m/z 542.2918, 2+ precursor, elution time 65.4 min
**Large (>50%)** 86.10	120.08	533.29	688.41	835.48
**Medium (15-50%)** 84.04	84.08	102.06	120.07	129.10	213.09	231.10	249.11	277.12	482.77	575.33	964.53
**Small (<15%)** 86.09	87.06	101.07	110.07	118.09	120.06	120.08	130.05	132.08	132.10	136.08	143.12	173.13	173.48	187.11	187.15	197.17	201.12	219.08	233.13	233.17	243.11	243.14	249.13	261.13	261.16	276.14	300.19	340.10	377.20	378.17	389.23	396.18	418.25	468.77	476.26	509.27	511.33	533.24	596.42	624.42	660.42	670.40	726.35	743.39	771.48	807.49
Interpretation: KM[+15.9949]ISVLFET [very high, 99%]
Mods: oxidation on M2
Calculated mass: 1082.5682 Da
Backbone bonds with an ion: 7 of 8
Source protein: RWD domain-containing protein 3 (RWDD3, Q9Y3V2)
Position in protein: 214-222
Assignments: 120.08 -> F immonium; 533.29 -> precursor-18^2; 688.41 -> b(6); 835.48 -> b(7); 86.10 -> L/I immonium; 120.07 -> y(1); 231.10 -> y(2)-18; 102.06 -> y(1)-18; 482.77 -> b(8)^2; 84.08 -> K-17 immonium; 964.53 -> b(8); 575.33 -> b(5); 84.04 -> E-18 immonium; 277.12 -> internal FE; 249.11 -> y(2); 418.25 -> b(7)^2; 396.18 -> y(3); 378.17 -> y(3)-18; 249.13 -> internal FE-28; 624.42 -> b(6)-64; 771.48 -> b(7)-64; 389.23 -> b(3); 670.40 -> b(6)-18; 233.17 -> internal LF-28; 173.13 -> internal IS-28; 300.19 -> internal ISV; 660.42 -> a(6); 233.13 -> internal M[+15.9949]I-28; 509.27 -> y(4); 276.14 -> b(2); 261.13 -> internal M[+15.9949]I; 511.33 -> b(5)-64; 187.11 -> internal SV; 261.16 -> internal LF; 476.26 -> b(4); 201.12 -> internal IS; 807.49 -> a(7)

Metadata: In terms of species, the sample is from Homo sapiens. Conditions of this sample: run type: fraction series; strain: SK-N-MC expressing HLA-A*02:01; material: cells; health: Ewing sarcoma; treatment: interferon gamma; dose: 100 IU/mL; time: 24 h; extract: HLA class I peptides (bb7.2 immunoprecipitation); fraction: 8. The spectra come from peptides that were not subjected to protease digestion. The instrument in this experiment was Orbitrap Fusion; ions were fragmented by HCD.